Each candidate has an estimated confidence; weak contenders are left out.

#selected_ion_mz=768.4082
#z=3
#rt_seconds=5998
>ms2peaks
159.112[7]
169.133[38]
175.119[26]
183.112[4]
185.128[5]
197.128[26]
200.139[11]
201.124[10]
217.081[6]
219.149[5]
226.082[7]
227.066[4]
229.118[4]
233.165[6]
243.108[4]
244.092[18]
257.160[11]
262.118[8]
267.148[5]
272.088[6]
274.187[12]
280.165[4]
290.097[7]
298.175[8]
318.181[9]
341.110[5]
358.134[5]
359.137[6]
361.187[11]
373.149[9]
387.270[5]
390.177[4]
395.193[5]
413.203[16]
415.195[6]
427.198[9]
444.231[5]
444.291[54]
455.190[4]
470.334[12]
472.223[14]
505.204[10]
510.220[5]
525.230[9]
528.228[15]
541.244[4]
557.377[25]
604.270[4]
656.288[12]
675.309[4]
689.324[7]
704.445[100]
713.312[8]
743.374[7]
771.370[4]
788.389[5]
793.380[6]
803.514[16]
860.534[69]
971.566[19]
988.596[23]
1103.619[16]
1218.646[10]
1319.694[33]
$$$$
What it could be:
- AIDQNFVPVTDDQGVFIGIVR - secure
Elemental formula: C104H163N27O32 | Precursor mass error: +3.0 ppm | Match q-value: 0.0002 | Observed mass: 2302.203 Da
Fragment ions:
- 175.119: y1 +R
- 274.187: y2 +V
- 387.270: y3 +I
- 444.291: y4 +G
- 557.377: y5 +I
- 704.445: y6 +F
- 803.514: y7 +V
- 860.534: y8 +G
- 988.596: y9 +Q
- 1103.619: y10 +D
- 1218.646: y11 +D
- 1319.694: y12 +T
- 185.128: b2 +AI
- 689.324: b6
- 788.389: b7 +V
- 257.160: y2-NH3
- 971.566: y9-NH3
- 525.230: b5-NH3
- 771.370: b7-NH3
- 169.133: VP-CO internal
- 183.112: VT-H2O internal
- 197.128: VP internal
- 201.124: VT internal
- 217.081: TD internal
- 229.118: ID internal
- 243.108: QN internal
- 244.092: DQ internal
- 262.118: NF internal
- 280.165: PVT-H2O internal
- 298.175: PVT internal
- 318.181: FIG internal
- 358.134: DQN internal
- 361.187: NFV internal
- 390.177: QNF internal
- 413.203: PVTD internal
- 505.204: DQNF internal
- 528.228: PVTDD internal
- 656.288: PVTDDQ internal

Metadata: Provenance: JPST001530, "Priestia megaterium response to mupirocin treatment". The sample is from Priestia megaterium NBRC 15308 = ATCC 14581. Experimental condition: strain: NBRC 15308 (ATCC 14581). The peptides come from proteins digested with trypsin. The data come from Q Exactive.